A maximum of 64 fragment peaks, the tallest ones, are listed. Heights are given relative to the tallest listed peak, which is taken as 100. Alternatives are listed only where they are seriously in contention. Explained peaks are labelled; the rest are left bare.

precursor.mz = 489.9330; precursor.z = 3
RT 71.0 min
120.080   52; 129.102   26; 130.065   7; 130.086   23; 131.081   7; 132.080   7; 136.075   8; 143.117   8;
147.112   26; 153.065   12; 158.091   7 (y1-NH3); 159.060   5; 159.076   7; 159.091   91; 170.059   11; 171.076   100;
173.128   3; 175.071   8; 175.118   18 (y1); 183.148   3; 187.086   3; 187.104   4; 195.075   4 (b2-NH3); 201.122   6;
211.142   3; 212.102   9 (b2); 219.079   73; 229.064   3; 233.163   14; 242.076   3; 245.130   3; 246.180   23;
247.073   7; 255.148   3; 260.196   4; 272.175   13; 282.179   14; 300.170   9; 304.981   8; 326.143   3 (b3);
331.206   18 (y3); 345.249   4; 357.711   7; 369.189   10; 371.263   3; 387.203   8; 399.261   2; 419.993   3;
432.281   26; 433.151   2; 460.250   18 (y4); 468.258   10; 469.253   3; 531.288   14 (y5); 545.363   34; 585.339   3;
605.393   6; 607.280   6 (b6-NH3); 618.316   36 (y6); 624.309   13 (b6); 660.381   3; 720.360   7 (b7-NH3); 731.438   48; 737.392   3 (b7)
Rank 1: NPNLQGLLSAEGVR [99%]
Elemental formula: C62H106N20O21
Bond coverage: 9 of 13
Protein's organism: Mus musculus
Precursor neutral mass: 1466.777 Da

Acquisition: Organism: Mus musculus. The peptides result from digestion with trypsin. Instrument: Q Exactive HF (fragmentation by HCD).